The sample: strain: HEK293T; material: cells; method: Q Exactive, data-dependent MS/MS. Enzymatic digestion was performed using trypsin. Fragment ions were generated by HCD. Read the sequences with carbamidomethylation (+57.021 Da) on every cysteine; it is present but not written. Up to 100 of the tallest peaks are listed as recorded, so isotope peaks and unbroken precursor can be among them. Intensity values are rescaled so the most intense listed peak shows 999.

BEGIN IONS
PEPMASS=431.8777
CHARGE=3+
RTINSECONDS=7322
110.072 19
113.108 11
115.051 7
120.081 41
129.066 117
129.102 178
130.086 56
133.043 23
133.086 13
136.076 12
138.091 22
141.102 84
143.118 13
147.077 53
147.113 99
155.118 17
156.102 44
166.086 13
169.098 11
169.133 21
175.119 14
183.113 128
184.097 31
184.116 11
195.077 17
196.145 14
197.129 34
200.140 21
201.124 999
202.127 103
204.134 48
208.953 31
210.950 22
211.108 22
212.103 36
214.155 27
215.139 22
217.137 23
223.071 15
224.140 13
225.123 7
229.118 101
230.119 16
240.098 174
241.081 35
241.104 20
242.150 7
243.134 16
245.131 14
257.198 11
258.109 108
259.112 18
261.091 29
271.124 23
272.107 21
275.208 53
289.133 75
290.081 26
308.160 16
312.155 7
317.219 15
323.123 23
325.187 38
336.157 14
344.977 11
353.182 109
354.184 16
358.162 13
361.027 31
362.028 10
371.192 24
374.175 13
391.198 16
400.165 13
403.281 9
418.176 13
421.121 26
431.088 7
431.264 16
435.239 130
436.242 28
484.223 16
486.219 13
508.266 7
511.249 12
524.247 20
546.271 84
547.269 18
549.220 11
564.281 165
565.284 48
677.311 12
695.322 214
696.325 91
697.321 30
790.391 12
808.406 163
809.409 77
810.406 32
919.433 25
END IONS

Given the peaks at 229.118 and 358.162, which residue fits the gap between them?
The match is glutamate (E): gap 129.044, residue mass 129.043.

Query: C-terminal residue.
K = lysine.

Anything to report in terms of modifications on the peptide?
No reportable modification.

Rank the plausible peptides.
DLEQLMECKK [99%]

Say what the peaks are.
* 147.113 = y1
* 275.208 = y2
* 435.239 = y3
* 564.281 = y4
* 695.322 = y5
* 808.406 = y6
* 229.118 = b2
* 358.162 = b3
* 486.219 = b4
* 129.102 = y1-H2O
* 130.086 = y1-NH3
* 257.198 = y2-H2O
* 546.271 = y4-H2O
* 677.311 = y5-H2O
* 790.391 = y6-H2O
* 919.433 = y7-NH3
* 524.247 = y8-H2O++
* 211.108 = b2-H2O
* 201.124 = a2
* 214.155 = int QL-CO
* 215.139 = int LE-CO
* 217.137 = int LM-CO
* 225.123 = int LE-H2O
* 240.098 = int EQ-H2O
* 242.150 = int QL
* 243.134 = int LE
* 245.131 = int LM
* 258.109 = int EQ
* 261.091 = int ME
* 289.133 = int CK
* 290.081 = int EC
* 353.182 = int LEQ-H2O
* 371.192 = int LEQ
* 374.175 = int LME
* 400.165 = int ECK-H2O
* 418.176 = int ECK
* 421.121 = int MEC
* 549.220 = int MECK
* 133.043 = Imm-C(cam)
* 202.127 = a2 iso1
* 230.119 = b2 iso1
* 241.104 = int EQ-H2O iso1
* 259.112 = int EQ iso1
* 354.184 = int LEQ-H2O iso1
* 436.242 = y3 iso1
* 547.269 = y4-H2O iso1
* 565.284 = y4 iso1
* 696.325 = y5 iso1
* 809.409 = y6 iso1
* 810.406 = y6 iso2

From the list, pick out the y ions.
y1, y2, y3, y4, y5 and y6.

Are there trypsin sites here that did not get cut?
Cleavage was missed after K9, for a total of 1.

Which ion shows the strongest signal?
m/z 201.124 is due to a2, that is, the first 2 residues (DL), charge 1+, minus CO.

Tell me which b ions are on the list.
b2, b3 and b4.